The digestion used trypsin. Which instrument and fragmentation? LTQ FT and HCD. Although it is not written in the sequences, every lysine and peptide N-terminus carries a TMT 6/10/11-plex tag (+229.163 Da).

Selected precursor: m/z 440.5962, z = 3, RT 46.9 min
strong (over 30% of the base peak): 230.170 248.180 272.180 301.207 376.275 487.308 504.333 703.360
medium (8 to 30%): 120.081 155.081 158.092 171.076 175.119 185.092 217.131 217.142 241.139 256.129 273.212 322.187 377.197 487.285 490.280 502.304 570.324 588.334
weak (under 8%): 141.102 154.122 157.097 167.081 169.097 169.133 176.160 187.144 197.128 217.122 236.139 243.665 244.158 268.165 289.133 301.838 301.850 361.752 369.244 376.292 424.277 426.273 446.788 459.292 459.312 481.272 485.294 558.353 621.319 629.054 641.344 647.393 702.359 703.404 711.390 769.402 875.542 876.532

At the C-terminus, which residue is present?
Lysine, i.e. K.

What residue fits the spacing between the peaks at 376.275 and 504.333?
gap=128.058; residue=glutamine (Q); residue mass=128.059

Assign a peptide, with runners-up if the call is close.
{"AWTDIQK": "almost certain, 98%"}

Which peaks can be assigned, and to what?
m/z 376.275: y1
m/z 504.333: y2
m/z 301.207: b1
m/z 487.285: b2
m/z 588.334: b3
m/z 703.360: b4
m/z 487.308: y2-NH3
m/z 244.158: y2-NH3^2+
m/z 570.324: b3-H2O
m/z 273.212: a1
m/z 459.292: a2
m/z 230.170: whole tag

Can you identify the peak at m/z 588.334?
m/z 588.334 is labelled b3, which refers to the first 3 residues (AWT), charge 1+.

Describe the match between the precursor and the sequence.
With a calculated m/z of 440.5956, the error comes to +1.3 ppm.